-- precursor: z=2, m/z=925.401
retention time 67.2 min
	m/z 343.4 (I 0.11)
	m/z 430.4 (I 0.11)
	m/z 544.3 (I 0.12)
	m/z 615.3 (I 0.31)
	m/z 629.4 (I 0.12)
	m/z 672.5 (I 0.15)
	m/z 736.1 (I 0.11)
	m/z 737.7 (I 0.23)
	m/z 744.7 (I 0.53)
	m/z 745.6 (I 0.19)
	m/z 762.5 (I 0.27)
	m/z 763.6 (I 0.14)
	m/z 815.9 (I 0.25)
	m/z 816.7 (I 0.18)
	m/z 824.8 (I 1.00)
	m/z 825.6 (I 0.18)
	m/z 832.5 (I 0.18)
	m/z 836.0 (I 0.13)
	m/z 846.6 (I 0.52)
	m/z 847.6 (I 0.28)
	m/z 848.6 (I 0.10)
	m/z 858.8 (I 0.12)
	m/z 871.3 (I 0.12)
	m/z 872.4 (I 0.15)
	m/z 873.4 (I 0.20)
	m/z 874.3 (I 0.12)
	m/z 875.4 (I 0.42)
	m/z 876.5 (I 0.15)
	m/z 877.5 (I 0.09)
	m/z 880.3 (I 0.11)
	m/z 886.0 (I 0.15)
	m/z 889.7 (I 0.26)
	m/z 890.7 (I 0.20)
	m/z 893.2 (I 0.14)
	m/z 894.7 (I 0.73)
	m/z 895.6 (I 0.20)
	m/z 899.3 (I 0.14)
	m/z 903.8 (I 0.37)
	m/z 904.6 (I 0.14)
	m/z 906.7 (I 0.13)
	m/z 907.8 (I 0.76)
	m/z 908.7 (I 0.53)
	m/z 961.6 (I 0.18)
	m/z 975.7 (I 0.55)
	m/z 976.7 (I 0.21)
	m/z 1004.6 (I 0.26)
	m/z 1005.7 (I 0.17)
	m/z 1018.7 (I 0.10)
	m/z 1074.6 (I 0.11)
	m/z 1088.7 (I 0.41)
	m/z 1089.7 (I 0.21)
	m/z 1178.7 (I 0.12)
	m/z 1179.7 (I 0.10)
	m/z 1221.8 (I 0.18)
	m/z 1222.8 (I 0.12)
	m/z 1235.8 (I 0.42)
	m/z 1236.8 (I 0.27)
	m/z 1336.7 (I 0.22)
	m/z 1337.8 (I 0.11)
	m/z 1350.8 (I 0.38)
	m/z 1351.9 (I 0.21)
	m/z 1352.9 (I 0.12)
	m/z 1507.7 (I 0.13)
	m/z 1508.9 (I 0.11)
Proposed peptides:
* TTC(cam)HDFLEC(pam)QNSPAR, 90%
Modifications: carbamidomethylation on C3 and propionamide on C9
Molecular formula: C75H116N24O27S2
Matched intensity: 46%
Cleavages seen: 11 of 14
Protein match: Fibulin-2 (FBLN2, P98095)
Protein's organism: Homo sapiens
Stretches of unproven order: P13-R15
Ion assignments: 343.4: y3, 430.4: y4, 544.3: y5, 615.3: b5, 672.5: y6, 744.7: y12++, 762.5: b6, 763.6: b6 isotope, 824.8: y13++, 846.6: y7, 847.6: y7 isotope, 975.7: y8, 976.7: y8 isotope, 1004.6: b8, 1005.7: b8 isotope, 1088.7: y9, 1089.7: y9 isotope, 1178.7: b9, 1179.7: b9 isotope, 1235.8: y10, 1236.8: y10 isotope, 1350.8: y11, 1351.9: y11 isotope, 1507.7: b12

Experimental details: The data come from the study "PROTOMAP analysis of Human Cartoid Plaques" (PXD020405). Source organism: Homo sapiens. The sample: material: carotid atherosclerotic plaque tissue; clinical group: carotid atherosclerosis; method: SDS-PAGE in-gel tryptic digest, label-free LC-MS/MS; fraction: gel band 7. Proteins were cut into peptides with trypsin. The method of fragmentation was CID. Low-resolution MS/MS; allow 0.5 m/z on fragment masses.